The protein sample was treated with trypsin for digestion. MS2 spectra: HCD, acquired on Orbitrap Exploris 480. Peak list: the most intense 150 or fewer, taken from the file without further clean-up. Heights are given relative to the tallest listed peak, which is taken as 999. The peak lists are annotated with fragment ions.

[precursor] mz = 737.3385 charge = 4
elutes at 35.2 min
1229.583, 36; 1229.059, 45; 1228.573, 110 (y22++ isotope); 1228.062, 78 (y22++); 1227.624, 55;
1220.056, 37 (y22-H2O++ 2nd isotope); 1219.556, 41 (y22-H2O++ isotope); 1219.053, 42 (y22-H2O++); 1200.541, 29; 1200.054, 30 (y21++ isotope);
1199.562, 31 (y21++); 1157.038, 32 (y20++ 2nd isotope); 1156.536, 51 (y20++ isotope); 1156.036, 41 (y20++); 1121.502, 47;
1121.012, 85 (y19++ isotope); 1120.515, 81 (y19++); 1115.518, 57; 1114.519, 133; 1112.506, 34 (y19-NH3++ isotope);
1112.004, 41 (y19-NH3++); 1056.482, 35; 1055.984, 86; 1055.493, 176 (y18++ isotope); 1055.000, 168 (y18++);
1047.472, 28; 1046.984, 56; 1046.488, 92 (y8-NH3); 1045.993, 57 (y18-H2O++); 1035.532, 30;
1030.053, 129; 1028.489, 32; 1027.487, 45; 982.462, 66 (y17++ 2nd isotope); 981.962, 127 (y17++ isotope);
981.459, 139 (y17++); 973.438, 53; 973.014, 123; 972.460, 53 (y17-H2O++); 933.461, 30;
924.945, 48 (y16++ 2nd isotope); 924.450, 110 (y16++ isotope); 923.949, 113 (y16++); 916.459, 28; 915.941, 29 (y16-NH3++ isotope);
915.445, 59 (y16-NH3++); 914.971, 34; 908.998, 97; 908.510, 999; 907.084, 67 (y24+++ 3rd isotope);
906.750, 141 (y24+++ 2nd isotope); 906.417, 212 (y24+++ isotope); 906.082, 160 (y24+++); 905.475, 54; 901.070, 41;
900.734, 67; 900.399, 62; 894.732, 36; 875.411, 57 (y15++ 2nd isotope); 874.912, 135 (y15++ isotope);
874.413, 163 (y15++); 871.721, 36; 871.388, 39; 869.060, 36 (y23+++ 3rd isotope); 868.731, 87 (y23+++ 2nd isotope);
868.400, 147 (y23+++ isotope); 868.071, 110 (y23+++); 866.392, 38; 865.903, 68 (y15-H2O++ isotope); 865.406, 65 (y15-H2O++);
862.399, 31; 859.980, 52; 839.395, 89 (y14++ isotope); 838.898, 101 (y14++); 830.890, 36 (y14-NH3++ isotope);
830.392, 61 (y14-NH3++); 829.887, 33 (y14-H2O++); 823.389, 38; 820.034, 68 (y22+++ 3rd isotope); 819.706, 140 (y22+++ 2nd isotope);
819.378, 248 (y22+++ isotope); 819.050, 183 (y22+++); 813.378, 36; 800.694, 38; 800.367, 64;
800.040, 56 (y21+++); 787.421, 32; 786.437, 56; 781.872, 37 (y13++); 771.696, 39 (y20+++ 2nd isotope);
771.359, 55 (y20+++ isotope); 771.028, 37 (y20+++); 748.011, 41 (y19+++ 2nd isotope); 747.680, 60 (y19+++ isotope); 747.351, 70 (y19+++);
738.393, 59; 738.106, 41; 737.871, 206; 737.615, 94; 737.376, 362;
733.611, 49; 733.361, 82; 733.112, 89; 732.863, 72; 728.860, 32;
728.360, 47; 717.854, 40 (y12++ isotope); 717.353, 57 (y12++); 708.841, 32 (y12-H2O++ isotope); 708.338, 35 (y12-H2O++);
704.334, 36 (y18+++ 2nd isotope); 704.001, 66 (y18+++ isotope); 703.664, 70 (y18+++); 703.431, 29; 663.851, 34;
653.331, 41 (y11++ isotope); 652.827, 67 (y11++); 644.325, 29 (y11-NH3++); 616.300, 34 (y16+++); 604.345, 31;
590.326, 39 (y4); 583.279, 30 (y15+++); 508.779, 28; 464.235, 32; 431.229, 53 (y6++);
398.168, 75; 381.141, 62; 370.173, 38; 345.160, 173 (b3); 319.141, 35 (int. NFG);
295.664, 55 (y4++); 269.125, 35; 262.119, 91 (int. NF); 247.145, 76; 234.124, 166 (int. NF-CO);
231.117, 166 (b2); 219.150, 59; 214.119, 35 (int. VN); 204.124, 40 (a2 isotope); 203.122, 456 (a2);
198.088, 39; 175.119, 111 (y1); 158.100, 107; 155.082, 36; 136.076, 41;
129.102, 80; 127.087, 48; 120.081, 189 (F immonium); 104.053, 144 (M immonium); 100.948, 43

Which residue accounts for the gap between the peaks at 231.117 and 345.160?
Spacing 114.043 -> asparagine (N), residue mass 114.043.

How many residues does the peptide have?
26 residues.

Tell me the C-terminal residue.
Residue: arginine (R).

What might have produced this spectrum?
* MVNFGSAMFDVANEEGLASDRDQMRR 99%